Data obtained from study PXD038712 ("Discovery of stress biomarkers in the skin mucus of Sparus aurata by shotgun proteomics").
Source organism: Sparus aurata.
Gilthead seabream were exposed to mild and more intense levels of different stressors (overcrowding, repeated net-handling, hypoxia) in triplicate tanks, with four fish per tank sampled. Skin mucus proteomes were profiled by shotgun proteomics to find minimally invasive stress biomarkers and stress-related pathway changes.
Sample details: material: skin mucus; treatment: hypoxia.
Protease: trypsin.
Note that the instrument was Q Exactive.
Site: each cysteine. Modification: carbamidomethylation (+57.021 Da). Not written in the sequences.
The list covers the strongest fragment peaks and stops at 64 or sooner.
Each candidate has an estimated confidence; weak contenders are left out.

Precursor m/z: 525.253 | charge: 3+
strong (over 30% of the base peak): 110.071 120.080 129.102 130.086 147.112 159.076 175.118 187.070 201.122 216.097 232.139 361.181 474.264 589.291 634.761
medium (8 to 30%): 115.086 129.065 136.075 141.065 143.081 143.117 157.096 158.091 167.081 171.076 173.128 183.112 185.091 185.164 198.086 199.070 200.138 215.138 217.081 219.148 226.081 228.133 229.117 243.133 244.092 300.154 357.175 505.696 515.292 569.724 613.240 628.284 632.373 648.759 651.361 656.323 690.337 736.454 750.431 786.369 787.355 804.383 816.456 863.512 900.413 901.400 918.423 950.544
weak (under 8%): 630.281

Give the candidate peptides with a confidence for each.
DALENLNNTDIEGR, probability 0.99

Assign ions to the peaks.
159.076 a2
589.291 y5
474.264 y4
187.070 b2
232.139 y2
361.181 y3
175.118 y1
690.337 y6
300.154 b3
357.175 internal-LEN
901.400 y8-NH3
918.423 y8
804.383 y7
787.355 y7-NH3
786.369 y7-H2O
158.091 y1-NH3
900.413 y8-H2O
656.323 b6

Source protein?
Nucleolin (ncl, A0A671Z3U5), residues 499 to 512.

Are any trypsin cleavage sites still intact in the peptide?
None were missed.

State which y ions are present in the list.
y1, y2, y3, y4, y5, y6, y7 and y8.